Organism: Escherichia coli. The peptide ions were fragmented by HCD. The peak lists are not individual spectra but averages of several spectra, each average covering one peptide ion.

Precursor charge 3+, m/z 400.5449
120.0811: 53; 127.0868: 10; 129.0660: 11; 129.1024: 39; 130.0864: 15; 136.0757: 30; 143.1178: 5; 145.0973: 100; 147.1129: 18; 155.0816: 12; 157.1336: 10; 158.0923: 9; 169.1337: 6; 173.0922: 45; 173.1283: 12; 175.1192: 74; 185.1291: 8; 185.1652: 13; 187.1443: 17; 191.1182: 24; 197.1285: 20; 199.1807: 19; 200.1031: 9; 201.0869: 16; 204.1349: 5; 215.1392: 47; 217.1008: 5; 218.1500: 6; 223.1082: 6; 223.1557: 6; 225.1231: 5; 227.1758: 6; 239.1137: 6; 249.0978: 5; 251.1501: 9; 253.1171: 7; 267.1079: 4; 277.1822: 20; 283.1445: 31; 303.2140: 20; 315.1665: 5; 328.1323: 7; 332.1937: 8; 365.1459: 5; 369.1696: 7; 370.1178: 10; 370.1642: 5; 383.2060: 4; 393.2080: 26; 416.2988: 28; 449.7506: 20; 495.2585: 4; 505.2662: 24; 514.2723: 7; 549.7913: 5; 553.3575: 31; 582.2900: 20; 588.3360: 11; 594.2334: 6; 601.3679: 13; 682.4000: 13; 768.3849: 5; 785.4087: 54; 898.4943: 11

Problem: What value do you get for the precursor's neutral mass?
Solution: (m/z − 1.00728) × 3 = 1198.613 Da.

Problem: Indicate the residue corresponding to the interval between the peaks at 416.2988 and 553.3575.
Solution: The step is 137.0587; histidine (H) has residue mass 137.0589 and matches it.

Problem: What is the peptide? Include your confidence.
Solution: {"TAEICEHLKR": "almost certain"}

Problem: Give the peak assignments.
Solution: 145.0973 a2+; 155.0816 b2-H2O+; 158.0923 y1-NH3+; 173.0922 b2+; 175.1192 y1+; 201.0869 internal AE; 217.1008 internal IC; 223.1557 internal HL-CO; 239.1137 internal EH-CO; 249.0978 internal EH-H2O; 251.1501 internal HL; 267.1079 internal EH; 277.1822 y4++; 303.2140 y2+; 370.1178 internal CEH; 393.2080 y6++; 416.2988 y3+; 449.7506 y7++; 505.2662 y8-H2O++; 514.2723 y8++; 549.7913 y9++; 553.3575 y4+; 682.4000 y5+; 768.3849 y6-NH3+; 785.4087 y6+; 898.4943 y7+

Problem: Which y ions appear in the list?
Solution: y1, y2, y3, y4, y5, y6, y7, y8 and y9.

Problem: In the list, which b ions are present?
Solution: b2.